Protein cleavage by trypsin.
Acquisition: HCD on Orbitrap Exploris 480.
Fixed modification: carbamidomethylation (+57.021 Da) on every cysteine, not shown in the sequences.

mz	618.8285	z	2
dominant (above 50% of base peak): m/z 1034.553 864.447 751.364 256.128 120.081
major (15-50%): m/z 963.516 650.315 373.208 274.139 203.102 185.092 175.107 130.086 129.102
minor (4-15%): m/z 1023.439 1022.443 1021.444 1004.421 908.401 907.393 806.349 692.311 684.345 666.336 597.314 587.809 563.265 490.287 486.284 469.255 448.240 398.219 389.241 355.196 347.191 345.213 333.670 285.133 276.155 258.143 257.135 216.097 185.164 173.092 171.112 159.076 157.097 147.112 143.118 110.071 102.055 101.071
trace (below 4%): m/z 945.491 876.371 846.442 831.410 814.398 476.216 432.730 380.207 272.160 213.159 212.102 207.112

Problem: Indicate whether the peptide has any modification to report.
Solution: No.

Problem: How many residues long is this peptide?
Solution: Peptide length = 11 residues.

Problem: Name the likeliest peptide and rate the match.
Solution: TTAVITCTLEK
How sure: 99%

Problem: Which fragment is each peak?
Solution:
864.447: y7
751.364: y6
1034.553: y9
256.128: b3-18
963.516: y8
185.092: b2-18
175.107: a2
274.139: b3
203.102: b2
130.086: y1-17
373.208: b4
129.102: y1-18
650.315: y5
143.118: internal AV-28
147.112: y1
345.213: a4
258.143: y2-18
171.112: internal AV
276.155: y2
185.164: internal VI-28
102.055: imm. E
173.092: internal TA
490.287: y4
389.241: y3
355.196: b4-18
272.160: internal TAV
846.442: y7-18
432.730: y7(2+)
213.159: internal VI
476.216: internal ITCT
Likely co-fragmented peptide: HFLAQSFNTNEDTAEK (3+, m/z 617.95): b2 285.133, y3 347.191, b3 398.219, y4 448.240, b4 469.255, y5 563.265, b5 597.314, b6 684.345, y6 692.311, y7 806.349, b7 831.410, y8 907.393, y9 1021.444